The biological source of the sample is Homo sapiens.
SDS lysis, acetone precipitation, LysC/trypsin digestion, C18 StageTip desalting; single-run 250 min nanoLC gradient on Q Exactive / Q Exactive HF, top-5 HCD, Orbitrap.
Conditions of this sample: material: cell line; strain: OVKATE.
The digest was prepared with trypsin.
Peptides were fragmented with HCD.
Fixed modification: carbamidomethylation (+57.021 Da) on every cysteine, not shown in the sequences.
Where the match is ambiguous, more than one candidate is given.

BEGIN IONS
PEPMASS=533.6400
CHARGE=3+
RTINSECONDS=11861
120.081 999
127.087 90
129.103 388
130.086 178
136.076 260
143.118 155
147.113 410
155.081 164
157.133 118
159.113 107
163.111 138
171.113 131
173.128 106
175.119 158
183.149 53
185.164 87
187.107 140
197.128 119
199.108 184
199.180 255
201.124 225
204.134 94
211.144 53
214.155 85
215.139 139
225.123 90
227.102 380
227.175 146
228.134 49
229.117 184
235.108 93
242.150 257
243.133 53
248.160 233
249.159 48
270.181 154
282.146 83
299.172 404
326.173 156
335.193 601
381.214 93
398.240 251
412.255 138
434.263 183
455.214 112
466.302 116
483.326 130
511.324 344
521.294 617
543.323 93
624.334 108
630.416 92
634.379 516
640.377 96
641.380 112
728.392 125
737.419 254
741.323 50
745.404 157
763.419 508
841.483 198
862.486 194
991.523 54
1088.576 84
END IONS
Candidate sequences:
#1 VGIQLPEVELSVSTK | 0.99
Modifications: none | Elemental formula: C71H123N17O24 | Precursor mass error: +3.4 ppm | Protein match: Neuroblast differentiation-associated protein AHNAK (AHNAK, Q09666) | Residues: 5874-5888 | Precursor neutral mass: 1597.898 Da | Order taken from the database: V1-I3
Ions assigned: 129.103: a2, 130.086: y1-NH3, 143.118: internal-GI-CO, 147.113: y1, 159.113: internal-SV-CO, 171.113: internal-GI, 173.128: internal-LS-CO, 183.149: internal-LP-CO, 187.107: internal-SV, 199.108: internal-PE-CO, 201.124: internal-LS, 211.144: internal-LP, 214.155: internal-IQ-CO, 215.139: internal-EL-CO, 225.123: internal-EL-H2O, 227.102: internal-PE, 229.117: internal-EV, 242.150: internal-IQ, 243.133: internal-EL, 248.160: y2, 270.181: b3, 299.172: internal-GIQ, 326.173: internal-PEV, 335.193: y3, 381.214: b4-NH3, 398.240: b4, 412.255: internal-GIQL, 434.263: y4, 455.214: internal-PEVE, 483.326: a5, 511.324: b5, 521.294: y5, 634.379: y6, 737.419: b7, 745.404: y7-H2O, 763.419: y7, 862.486: y8, 991.523: y9, 1088.576: y10